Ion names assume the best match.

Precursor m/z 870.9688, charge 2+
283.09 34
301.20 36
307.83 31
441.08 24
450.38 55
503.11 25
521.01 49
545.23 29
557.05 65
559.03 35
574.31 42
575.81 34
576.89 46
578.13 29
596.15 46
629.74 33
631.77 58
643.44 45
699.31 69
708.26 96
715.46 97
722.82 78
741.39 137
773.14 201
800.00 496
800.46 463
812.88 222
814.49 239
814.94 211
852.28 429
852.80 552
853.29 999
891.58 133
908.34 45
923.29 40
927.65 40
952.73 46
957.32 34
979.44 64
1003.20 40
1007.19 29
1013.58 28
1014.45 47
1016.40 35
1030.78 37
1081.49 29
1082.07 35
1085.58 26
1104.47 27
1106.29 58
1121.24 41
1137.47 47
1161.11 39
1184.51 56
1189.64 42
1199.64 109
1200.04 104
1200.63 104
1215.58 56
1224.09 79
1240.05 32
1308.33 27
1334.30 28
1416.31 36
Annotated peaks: 545.23 is b4, 715.46 is b6, 814.49 is y6 or b7, 1189.64 is b10
Proposed peptide: RKPYAVVLFDEFEK
Posterior probability: 90%
Elemental formula: C83H125N19O22
Monoisotopic mass: 1739.9247 Da
Matched intensity: 6%
Bonds covered: 3 of 13
Protein: Heat shock protein 78, mitochondrial (HSP78, P33416)
Position in protein: 604-617
Measured neutral mass: 1739.923 Da
Stretches of unproven order: R1-Y4, A5-V6, V7-D10, E11-K14

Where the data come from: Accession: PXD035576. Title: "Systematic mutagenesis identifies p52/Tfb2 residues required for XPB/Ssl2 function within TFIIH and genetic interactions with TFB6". The sample is from Saccharomyces cerevisiae. Experimental condition: material: Rad3-protein A immunoprecipitate (TFIIH) from whole-cell extract; medium: CSM minus leucine; extract: IgG pull-down, TEV elution, trypsin digest. The digest was prepared with trypsin. The instrument used was Orbitrap Eclipse. Fragments were measured at unit resolution, so match them within 0.5 m/z.